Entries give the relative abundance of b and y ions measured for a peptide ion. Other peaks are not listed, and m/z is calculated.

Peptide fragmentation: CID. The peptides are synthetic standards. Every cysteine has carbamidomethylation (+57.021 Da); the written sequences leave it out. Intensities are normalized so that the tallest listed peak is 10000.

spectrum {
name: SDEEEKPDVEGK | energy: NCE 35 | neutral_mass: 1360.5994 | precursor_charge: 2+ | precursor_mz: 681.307
peak,m/z,intensidade,atribuição
1,203.066,266,b2
2,204.134,898,y2
3,332.109,587,b3
4,333.177,658,y3
5,386.714,153,y7^2
6,408.175,44,b7^2
7,432.245,3396,y4
8,451.235,193,y8^2
9,461.151,804,b4
10,515.756,754,y9^2
11,547.272,435,y5
12,580.278,7148,y10^2
13,590.194,1888,b5
14,608.254,20,b11^2
15,637.791,572,y11^2
16,644.325,10000,y6
17,718.289,518,b6
18,772.420,4897,y7
19,815.342,145,b7
20,901.463,3674,y8
21,930.369,3813,b8
22,1029.437,1331,b9
23,1030.505,1655,y9
24,1158.480,4346,b10
25,1159.548,1583,y10
26,1215.501,620,b11
27,1274.575,18,y11
}

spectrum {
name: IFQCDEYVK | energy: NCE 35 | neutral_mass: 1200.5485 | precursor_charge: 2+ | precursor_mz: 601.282
peak,m/z,intensidade,atribuição
1,246.181,389,y2
2,261.160,2334,b2
3,327.161,10,y5^2
4,389.218,1184,b3
5,407.176,34,y6^2
6,409.245,850,y3
7,471.205,5000,y7^2
8,538.287,728,y4
9,544.740,3721,y8^2
10,549.249,389,b4
11,653.314,1060,y5
12,664.276,434,b5
13,793.319,299,b6
14,813.345,5117,y6
15,941.403,10000,y7
16,956.382,368,b7
17,1055.450,1453,b8
18,1088.472,1006,y8
}

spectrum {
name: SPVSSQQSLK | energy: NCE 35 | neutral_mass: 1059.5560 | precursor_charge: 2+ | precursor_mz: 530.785
peak,m/z,intensidade,atribuição
1,185.092,1010,b2
2,260.197,251,y2
3,284.160,2087,b3
4,302.177,24,y5^2
5,345.693,116,y6^2
6,347.229,1046,y3
7,371.193,1049,b4
8,389.209,78,y7^2
9,438.743,1793,y8^2
10,458.225,393,b5
11,475.287,861,y4
12,487.269,2742,y9^2
13,586.283,469,b6
14,603.346,1210,y5
15,690.378,3301,y6
16,714.342,411,b7
17,777.410,10000,y7
18,801.374,223,b8
19,876.479,2720,y8
20,914.458,637,b9
21,973.531,27,y9
}

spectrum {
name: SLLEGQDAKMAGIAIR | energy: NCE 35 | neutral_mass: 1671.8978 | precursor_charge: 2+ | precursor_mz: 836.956
peak,m/z,intensidade,atribuição
1,288.203,364,y2
2,314.207,668,b3
3,359.240,2002,y3
4,430.263,611,y8^2
5,443.250,710,b4
6,465.781,533,y9^2
7,472.324,736,y4
8,500.271,669,b5
9,523.295,338,y10^2
10,529.346,3789,y5
11,537.268,191,b10^2
12,587.324,384,y11^2
13,600.383,5435,y6
14,601.298,1190,b12^2
15,615.835,8022,y12^2
16,628.330,699,b6
17,657.840,228,b13^2
18,680.356,5820,y13^2
19,693.358,229,b14^2
20,731.423,8657,y7
21,736.898,10000,y14^2
22,743.357,1874,b7
23,749.900,150,b15^2
24,793.440,1328,y15^2
25,814.394,1901,b8
26,859.518,5015,y8
27,930.555,8457,y9
28,942.489,719,b9
29,1045.582,6753,y10
30,1073.530,2708,b10
31,1144.567,1714,b11
32,1173.641,2118,y11
33,1201.588,459,b12
34,1230.662,6685,y12
35,1314.672,1530,b13
36,1359.705,2615,y13
37,1385.709,663,b14
38,1472.789,505,y14
39,1498.793,1370,b15
}

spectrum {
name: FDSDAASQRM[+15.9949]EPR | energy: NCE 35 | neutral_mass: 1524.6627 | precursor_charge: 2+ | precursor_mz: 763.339
peak,m/z,intensidade,atribuição
1,263.103,43,b2
2,272.172,3870,y2
3,350.135,31,b3
4,401.214,119,y3
5,416.708,29,y6^2
6,460.224,80,y7^2
7,465.162,75,b4
8,495.743,54,y8^2
9,531.261,5361,y9^2
10,536.199,139,b5
11,548.250,232,y4
12,563.235,12,b10^2
13,588.775,127,y10^2
14,607.236,84,b6
15,627.756,10,b11^2
16,632.291,10000,y11^2
17,676.283,56,b12^2
18,689.804,101,y12^2
19,694.268,38,b7
20,704.351,52,y5
21,822.326,38,b8
22,832.409,21,y6
23,919.441,30,y7
24,978.428,364,b9
25,990.479,13,y8
26,1061.516,130,y9
27,1125.463,121,b10
28,1176.543,10,y10
29,1254.505,3062,b11
30,1263.575,9,y11
31,1351.558,50,b12
}

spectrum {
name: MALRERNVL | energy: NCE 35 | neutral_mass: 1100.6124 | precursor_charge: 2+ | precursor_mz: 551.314
peak,m/z,intensidade,atribuição
1,203.085,1274,b2
2,231.170,489,y2
3,251.161,149,y4^2
4,301.160,33,b5^2
5,316.169,659,b3
6,345.213,229,y3
7,379.211,4683,b6^2
8,393.733,762,y6^2
9,436.232,10000,b7^2
10,450.275,1671,y7^2
11,472.270,4253,b4
12,485.766,6880,b8^2
13,485.793,6880,y8^2
14,501.314,6118,y4
15,601.313,4187,b5
16,630.357,3030,y5
17,757.414,1205,b6
18,786.458,85,y6
19,899.542,249,y7
20,970.525,152,b8
21,970.579,152,y8
}

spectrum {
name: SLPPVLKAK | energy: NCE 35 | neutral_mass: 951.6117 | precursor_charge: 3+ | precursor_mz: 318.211
peak,m/z,intensidade,atribuição
1,147.113,10,y1
2,201.123,1340,b2
3,218.150,3,y2
4,230.168,2,y4^2
5,279.702,7,y5^2
6,298.176,1,b3
7,328.229,23,y6^2
8,346.245,3,y3
9,368.242,129,b7^2
10,376.755,10000,y7^2
11,395.229,4,b4
12,433.297,14,y8^2
13,459.329,5,y4
14,494.297,1,b5
15,558.397,3,y5
16,607.381,1,b6
17,655.450,5,y6
18,752.503,1,y7
}

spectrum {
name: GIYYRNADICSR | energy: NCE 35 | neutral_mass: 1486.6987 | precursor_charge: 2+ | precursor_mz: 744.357
peak,m/z,intensidade,atribuição
1,262.151,192,y2
2,334.176,185,b3
3,361.169,60,y6^2
4,384.195,68,b6^2
5,418.190,33,y7^2
6,422.182,299,y3
7,477.227,31,b8^2
8,496.241,79,y8^2
9,497.239,203,b4
10,533.769,32,b9^2
11,535.266,9370,y4
12,577.772,137,y9^2
13,613.785,310,b10^2
14,650.293,820,y5
15,653.341,676,b5
16,657.301,42,b11^2
17,659.304,289,y10^2
18,715.846,121,y11^2
19,721.330,784,y6
20,767.383,239,b6
21,835.373,1221,y7
22,838.421,274,b7
23,953.448,10000,b8
24,991.474,34,y8
25,1066.532,726,b9
26,1154.537,17,y9
27,1226.562,408,b10
28,1313.594,247,b11
29,1317.600,7,y10
}

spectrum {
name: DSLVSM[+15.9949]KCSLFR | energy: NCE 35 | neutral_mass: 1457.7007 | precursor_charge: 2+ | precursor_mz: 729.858
peak,m/z,intensidade,atribuição
1,203.066,5,b2
2,316.150,2102,b3
3,322.187,761,y2
4,389.194,90,b7^2
5,405.718,142,y6^2
6,415.219,967,b4
7,435.271,523,y3
8,469.210,172,b8^2
9,479.236,322,y7^2
10,502.251,413,b5
11,512.726,61,b9^2
12,522.303,3882,y4
13,522.752,3882,y8^2
14,572.286,2249,y9^2
15,628.828,2365,y10^2
16,649.286,388,b6
17,672.344,10000,y11^2
18,682.334,5312,y5
19,777.381,252,b7
20,810.429,3398,y6
21,937.412,560,b8
22,957.464,1625,y7
23,1024.444,216,b9
24,1044.496,8462,y8
25,1137.528,259,b10
26,1143.565,1356,y9
27,1256.649,85,y10
28,1284.596,603,b11
}

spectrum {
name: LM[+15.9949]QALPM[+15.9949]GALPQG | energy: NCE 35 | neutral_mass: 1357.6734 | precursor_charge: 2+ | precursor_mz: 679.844
peak,m/z,intensidade,atribuição
1,204.098,28,y2
2,261.127,43,b2
3,301.151,1731,y3
4,389.185,106,b3
5,414.235,1180,y4
6,460.222,553,b4
7,485.272,55,y5
8,542.293,217,y6
9,573.307,7236,b5
10,670.359,323,b6
11,689.329,25,y7
12,786.381,10000,y8
13,817.395,352,b7
14,874.416,73,b8
15,899.466,634,y9
16,945.453,1560,b9
17,970.503,85,y10
18,1058.537,3525,b10
19,1098.561,14,y11
20,1155.590,38,b11
}

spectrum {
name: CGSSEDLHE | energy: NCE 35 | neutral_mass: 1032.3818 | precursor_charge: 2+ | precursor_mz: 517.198
peak,m/z,intensidade,atribuição
1,148.060,144,y1
2,218.059,4292,b2
3,257.119,52,y4^2
4,285.119,4363,y2
5,305.091,4460,b3
6,321.640,36,y5^2
7,365.156,217,y6^2
8,392.123,618,b4
9,398.203,10000,y3
10,408.672,325,y7^2
11,443.672,6562,b8^2
12,513.230,176,y4
13,521.166,48,b5
14,636.193,6045,b6
15,642.273,4011,y5
16,729.305,8687,y6
17,749.277,1161,b7
18,816.337,7754,y7
19,873.358,1714,y8
20,886.336,715,b8
}

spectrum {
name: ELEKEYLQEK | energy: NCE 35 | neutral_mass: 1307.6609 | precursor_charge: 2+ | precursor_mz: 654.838
peak,m/z,intensidade,atribuição
1,243.134,461,b2
2,276.155,1528,y2
3,315.161,10,b5^2
4,340.684,3,y5^2
5,372.177,501,b3
6,396.692,69,b6^2
7,404.214,1387,y3
8,405.206,347,y6^2
9,453.234,21,b7^2
10,469.253,3303,y7^2
11,500.271,532,b4
12,517.264,3118,b8^2
13,517.298,3118,y4
14,581.785,174,b9^2
15,590.316,4023,y9^2
16,629.314,1003,b5
17,680.361,7563,y5
18,792.377,1669,b6
19,809.404,10000,y6
20,905.461,1150,b7
21,937.499,5239,y7
22,1033.520,1063,b8
23,1066.542,2620,y8
24,1162.563,1605,b9
25,1179.626,50,y9
}

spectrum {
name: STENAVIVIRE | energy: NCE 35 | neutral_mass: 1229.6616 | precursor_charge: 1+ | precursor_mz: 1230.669
peak,m/z,intensidade,atribuição
1,417.246,216,y3
2,432.173,145,b4
3,503.210,663,b5
4,516.314,368,y4
5,602.278,659,b6
6,629.398,490,y5
7,715.362,863,b7
8,728.466,533,y6
9,799.504,1157,y7
10,814.430,995,b8
11,913.547,10000,y8
12,927.515,1378,b9
13,1042.589,967,y9
14,1083.616,6777,b10
15,1143.637,312,y10
}